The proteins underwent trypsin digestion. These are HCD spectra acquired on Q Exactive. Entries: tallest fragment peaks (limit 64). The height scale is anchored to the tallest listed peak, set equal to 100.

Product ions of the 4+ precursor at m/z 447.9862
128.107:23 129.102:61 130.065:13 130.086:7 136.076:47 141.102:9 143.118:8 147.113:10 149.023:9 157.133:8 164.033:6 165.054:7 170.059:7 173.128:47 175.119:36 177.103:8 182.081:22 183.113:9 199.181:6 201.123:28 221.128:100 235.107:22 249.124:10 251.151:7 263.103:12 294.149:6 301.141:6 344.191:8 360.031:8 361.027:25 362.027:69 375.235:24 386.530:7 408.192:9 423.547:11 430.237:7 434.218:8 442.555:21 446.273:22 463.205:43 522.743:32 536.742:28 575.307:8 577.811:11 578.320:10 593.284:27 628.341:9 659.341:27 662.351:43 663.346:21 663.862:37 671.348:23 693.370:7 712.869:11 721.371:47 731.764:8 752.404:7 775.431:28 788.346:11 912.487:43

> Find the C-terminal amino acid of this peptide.
Arginine [R].

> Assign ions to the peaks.
a2 at 173.128, y1 at 175.119, b2-18 at 183.113, b2 at 201.123, y3 at 375.235, y4 at 446.273, y5 at 575.307, y9^2 at 577.811, y10^2 at 628.341, y6 at 662.351, y11^2 at 663.862, y12-17^2 at 712.869, y12^2 at 721.371, y7 at 775.431, y8 at 912.487

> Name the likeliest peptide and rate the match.
- VTFDATK[GG]HLSEASIR (99%)

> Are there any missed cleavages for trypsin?
Zero.

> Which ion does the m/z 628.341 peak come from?
Peak m/z 628.341 -> y10^2: the last 10 residues (TKHLSEASIR), charge 2+.